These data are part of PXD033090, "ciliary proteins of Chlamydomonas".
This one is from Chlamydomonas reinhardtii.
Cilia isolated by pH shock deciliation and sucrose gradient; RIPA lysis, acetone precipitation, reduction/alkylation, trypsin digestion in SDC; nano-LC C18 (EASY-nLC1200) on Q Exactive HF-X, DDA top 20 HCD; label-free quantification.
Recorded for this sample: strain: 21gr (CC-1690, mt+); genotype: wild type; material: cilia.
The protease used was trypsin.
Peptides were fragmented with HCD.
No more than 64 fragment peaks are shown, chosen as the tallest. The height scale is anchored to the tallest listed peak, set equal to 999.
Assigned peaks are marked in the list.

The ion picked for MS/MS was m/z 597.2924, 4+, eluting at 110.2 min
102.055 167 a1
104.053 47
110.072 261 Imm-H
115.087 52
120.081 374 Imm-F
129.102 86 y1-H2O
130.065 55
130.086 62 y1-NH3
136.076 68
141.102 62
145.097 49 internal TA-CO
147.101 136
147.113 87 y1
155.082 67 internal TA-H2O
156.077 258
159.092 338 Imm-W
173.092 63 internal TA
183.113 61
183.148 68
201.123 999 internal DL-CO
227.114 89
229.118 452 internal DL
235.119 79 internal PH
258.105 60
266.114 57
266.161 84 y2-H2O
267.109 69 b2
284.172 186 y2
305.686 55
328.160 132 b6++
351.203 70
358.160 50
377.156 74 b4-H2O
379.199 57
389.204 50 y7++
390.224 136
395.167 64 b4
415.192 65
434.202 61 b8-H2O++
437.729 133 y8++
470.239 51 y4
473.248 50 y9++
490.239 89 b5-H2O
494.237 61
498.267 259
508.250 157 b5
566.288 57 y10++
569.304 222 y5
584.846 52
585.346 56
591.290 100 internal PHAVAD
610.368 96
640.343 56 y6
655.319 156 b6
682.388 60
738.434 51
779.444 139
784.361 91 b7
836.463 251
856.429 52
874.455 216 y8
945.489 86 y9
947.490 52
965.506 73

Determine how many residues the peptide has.
22 residues in total.

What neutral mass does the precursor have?
Applying (m/z − 1.00728) × 4 yields 2385.140 Da.

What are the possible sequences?
1. EHGALFETAADLWAPHAVADHK (prob. 90%)